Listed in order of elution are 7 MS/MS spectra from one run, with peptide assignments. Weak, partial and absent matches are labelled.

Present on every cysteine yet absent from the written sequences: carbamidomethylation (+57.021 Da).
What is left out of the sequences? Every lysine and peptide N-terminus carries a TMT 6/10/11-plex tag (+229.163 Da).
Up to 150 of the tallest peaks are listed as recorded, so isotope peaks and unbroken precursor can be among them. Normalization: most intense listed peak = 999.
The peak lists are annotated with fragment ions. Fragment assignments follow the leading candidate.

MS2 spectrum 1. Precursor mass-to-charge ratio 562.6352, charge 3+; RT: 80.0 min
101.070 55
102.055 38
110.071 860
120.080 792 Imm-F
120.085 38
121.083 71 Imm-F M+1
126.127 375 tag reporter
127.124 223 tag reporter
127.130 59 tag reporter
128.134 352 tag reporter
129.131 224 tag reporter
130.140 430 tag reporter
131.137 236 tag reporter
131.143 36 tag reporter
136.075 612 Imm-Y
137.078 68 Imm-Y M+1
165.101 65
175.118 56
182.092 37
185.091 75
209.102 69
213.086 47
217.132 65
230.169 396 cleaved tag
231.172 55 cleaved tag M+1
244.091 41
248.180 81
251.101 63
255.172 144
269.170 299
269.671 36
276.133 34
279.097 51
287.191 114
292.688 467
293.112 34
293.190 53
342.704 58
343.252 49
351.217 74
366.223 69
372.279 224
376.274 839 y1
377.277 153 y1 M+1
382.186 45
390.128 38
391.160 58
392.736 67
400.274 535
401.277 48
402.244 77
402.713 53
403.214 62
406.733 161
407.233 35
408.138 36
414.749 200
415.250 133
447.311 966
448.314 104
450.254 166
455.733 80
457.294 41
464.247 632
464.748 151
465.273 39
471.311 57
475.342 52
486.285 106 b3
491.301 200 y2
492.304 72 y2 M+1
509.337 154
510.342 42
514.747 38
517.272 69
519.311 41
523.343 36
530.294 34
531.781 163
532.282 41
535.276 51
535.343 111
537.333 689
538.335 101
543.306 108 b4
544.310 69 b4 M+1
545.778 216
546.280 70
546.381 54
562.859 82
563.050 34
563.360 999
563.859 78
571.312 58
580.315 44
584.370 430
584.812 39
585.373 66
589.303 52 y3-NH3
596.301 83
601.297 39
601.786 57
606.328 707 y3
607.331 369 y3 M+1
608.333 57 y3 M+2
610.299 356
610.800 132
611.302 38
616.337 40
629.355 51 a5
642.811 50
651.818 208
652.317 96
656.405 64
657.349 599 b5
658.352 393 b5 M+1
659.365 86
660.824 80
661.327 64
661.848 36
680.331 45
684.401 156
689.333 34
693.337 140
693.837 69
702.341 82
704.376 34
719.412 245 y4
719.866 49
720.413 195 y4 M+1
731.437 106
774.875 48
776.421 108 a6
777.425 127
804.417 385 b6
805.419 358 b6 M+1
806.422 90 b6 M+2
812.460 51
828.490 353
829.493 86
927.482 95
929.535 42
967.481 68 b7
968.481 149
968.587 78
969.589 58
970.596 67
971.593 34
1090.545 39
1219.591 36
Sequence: NAAGNFYIN[Deamidated]DK 99%
Calculated mass: 1684.8826 Da; Taxon: Felis catus; Order not fixed by the main ion series: N1-A3

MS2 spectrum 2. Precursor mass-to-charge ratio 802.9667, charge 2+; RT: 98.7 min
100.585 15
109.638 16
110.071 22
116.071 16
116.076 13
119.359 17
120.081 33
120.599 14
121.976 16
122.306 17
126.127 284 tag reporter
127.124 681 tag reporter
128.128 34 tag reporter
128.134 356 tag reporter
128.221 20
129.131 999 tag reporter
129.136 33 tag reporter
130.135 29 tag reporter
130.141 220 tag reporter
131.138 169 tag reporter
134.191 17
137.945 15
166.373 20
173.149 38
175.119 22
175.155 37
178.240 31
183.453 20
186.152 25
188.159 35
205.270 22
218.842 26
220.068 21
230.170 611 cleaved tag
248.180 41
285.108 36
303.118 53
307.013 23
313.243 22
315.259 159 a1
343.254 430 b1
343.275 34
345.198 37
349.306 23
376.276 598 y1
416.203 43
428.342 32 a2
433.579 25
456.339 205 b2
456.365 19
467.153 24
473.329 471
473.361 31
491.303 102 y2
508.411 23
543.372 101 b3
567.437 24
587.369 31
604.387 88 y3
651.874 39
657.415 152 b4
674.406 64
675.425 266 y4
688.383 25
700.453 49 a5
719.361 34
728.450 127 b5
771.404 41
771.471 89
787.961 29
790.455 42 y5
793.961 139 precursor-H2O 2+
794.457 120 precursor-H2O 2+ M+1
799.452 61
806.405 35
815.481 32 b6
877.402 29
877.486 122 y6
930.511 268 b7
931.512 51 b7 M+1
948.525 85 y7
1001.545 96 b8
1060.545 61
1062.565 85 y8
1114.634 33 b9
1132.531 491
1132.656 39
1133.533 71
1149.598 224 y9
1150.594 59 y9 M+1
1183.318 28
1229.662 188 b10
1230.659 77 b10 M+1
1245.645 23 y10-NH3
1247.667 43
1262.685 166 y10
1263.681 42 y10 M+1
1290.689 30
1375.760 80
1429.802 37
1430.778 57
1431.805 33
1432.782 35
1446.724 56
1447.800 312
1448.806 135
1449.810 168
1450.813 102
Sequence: LISNASDALDK 99%
Calculated mass: 1603.9187 Da; Peptide ends: one end was not made by the enzyme; Order not fixed by the main ion series: none

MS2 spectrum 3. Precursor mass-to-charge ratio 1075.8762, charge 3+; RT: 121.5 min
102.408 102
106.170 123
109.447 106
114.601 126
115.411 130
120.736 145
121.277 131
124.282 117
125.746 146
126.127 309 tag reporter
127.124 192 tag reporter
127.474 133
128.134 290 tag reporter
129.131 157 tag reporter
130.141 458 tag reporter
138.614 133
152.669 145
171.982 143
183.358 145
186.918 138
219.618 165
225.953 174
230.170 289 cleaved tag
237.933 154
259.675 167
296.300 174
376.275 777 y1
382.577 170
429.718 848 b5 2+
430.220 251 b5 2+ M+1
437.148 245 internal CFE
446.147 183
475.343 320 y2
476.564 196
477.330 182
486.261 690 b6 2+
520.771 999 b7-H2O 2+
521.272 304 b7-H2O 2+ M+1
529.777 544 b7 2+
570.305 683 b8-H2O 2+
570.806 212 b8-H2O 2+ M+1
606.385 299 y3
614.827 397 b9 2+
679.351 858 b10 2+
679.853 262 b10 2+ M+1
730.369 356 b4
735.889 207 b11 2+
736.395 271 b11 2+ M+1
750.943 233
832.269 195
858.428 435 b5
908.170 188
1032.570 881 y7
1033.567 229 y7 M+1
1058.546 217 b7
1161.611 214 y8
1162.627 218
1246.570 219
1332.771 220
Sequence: AYHEQLSVAEITNACFEPSNQMVK with an M+1 precursor 95%
Calculated mass: 3223.6048 Da; Taxon: Felis catus; Order not fixed by the main ion series: A1-E4, V8-A9, T12-F16, P18-Q21

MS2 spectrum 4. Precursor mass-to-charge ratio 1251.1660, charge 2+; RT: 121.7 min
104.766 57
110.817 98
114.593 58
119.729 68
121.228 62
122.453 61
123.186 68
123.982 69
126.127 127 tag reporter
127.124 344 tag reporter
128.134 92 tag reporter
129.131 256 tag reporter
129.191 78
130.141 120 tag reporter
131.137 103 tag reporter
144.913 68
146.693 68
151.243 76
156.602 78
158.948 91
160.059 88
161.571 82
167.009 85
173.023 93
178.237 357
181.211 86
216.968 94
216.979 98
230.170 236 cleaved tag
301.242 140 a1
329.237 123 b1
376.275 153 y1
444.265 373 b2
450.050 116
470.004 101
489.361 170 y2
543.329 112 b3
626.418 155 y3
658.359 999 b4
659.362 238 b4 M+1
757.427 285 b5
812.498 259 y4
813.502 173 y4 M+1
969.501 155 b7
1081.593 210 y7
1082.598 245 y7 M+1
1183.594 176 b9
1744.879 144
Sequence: VDVDVPDVDVHGPDWHLK with an M+1 precursor 99%
Calculated mass: 2499.3164 Da; Taxon: Felis catus; Order not fixed by the main ion series: P6-D7, V8-D9, V10-H11, G12-D14

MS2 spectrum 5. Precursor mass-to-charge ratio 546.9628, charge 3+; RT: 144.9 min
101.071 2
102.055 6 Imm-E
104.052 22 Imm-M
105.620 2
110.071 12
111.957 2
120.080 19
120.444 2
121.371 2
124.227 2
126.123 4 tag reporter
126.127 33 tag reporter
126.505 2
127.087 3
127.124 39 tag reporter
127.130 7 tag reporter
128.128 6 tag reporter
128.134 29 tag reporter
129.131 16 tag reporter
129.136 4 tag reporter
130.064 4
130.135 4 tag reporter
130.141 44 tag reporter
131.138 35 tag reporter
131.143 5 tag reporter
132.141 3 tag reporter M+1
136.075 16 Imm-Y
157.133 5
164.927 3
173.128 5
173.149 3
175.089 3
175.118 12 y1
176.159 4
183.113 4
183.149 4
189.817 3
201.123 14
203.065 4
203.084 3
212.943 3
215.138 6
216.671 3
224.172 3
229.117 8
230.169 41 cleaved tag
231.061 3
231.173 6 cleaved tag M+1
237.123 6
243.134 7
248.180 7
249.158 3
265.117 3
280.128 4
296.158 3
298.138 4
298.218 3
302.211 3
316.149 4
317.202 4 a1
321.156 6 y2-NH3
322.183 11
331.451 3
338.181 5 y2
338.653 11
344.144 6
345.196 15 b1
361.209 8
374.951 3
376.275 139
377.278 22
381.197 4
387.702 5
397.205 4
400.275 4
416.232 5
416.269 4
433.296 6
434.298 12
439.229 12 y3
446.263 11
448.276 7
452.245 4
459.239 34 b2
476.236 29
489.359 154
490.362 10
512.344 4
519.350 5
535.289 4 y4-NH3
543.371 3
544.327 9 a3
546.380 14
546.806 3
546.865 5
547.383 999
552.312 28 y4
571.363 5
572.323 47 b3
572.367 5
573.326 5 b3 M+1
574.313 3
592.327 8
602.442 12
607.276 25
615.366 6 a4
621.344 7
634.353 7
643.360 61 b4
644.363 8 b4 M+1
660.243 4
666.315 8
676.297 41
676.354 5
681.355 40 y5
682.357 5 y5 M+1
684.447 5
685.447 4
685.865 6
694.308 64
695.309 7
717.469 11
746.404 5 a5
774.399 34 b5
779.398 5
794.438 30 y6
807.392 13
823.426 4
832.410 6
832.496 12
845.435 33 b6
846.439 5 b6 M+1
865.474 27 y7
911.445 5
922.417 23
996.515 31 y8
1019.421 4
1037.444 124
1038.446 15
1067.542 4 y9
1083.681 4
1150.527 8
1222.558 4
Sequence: N[Deamidated]NIAMALELTYR 95%
Calculated mass: 1637.8650 Da; Taxon: Felis catus; Order not fixed by the main ion series: none

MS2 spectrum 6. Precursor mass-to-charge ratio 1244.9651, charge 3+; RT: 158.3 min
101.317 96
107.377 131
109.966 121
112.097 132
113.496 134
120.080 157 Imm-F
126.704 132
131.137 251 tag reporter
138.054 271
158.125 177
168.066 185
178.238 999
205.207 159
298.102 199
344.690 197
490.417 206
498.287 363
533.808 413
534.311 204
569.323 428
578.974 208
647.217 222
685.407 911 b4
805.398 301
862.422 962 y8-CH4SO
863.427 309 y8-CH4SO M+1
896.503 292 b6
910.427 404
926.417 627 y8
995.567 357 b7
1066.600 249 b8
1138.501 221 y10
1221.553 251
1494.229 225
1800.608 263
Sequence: VLQDPNVAAFMVEPIQGEAGVVVPDPGYM[Oxidation]MGVR with an M+2 precursor 20%; else VLQDPNVAAFMVEPIQGEAGVVVPDPGYMM[Oxidation]GVR with an M+2 precursor 20%; else VLQDPNVAAFMVEPIQGEAGVVVPDP[Oxidation]GYMMGVR with an M+2 precursor 15%
The fragments leave the site open.

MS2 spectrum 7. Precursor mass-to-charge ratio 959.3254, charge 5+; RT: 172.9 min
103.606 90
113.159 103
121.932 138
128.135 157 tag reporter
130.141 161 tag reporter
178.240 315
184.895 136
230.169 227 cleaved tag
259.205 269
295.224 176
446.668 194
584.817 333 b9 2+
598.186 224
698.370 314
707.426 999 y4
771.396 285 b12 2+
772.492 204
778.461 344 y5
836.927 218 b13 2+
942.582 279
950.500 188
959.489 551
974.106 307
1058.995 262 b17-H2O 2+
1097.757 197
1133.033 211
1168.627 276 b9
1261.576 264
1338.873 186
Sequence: QFAAIHAEAPEFMEM[Oxidation]SVEQEILVTGIKVVDLLAPYAK with an M+1 precursor 35%; else QFAAIHAEAPEFM[Oxidation]EMSVEQEILVTGIKVVDLLAPYAK with an M+1 precursor 25%
The fragments leave the site open.

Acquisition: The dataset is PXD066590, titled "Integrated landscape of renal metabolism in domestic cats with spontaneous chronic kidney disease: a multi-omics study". Organism: Felis catus. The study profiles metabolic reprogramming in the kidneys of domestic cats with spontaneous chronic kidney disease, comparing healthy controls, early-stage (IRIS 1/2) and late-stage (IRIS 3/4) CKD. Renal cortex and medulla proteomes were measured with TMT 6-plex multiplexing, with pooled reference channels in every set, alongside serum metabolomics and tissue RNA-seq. Experimental condition: material: kidney cortex. Enzyme: trypsin. Instrument used: Orbitrap Fusion Lumos.